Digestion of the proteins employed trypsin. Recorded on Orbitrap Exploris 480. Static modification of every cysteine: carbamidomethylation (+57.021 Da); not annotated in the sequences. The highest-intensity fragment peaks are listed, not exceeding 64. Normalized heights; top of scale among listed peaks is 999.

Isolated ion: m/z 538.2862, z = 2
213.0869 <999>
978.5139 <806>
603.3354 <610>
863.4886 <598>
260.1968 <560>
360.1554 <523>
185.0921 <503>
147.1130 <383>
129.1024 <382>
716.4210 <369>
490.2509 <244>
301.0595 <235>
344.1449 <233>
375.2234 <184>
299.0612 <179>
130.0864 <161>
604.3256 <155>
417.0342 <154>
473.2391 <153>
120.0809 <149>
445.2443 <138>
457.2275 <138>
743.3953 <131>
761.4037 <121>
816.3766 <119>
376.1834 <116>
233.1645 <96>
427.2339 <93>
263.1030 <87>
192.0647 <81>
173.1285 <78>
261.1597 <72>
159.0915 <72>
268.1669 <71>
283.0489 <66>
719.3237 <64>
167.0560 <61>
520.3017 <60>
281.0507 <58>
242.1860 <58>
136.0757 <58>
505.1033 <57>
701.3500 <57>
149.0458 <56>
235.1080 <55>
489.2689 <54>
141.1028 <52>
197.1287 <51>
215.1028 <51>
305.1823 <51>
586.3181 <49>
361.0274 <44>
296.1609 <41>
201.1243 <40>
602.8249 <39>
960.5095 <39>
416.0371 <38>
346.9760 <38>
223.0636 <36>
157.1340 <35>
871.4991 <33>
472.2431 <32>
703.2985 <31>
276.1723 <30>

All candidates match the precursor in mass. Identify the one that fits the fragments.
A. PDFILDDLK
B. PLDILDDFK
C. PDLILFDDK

PDFILDDLK, option A. Per candidate, the matched b and y ions number 14 for A, 2 for B and 4 for C.

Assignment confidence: very strong
Annotation:
b2: 213.0869
y8: 978.5139
y5: 603.3354
y7: 863.4886
y2: 260.1968
b3: 360.1554
a2: 185.0921
y1: 147.1130
y1-H2O: 129.1024
y6: 716.4210
y4: 490.2509
internal LDD: 344.1449
y3: 375.2234
y1-NH3: 130.0864
b4: 473.2391
imm F: 120.0809
a4: 445.2443
internal ILDD: 457.2275
b7: 816.3766
internal DFI: 376.1834
internal FI-CO: 233.1645
internal DF: 263.1030
internal FI: 261.1597
y2-H2O: 242.1860
b6: 701.3500
internal DF-CO: 235.1080
internal DFIL: 489.2689
b5: 586.3181
y8-H2O: 960.5095
y4-H2O: 472.2431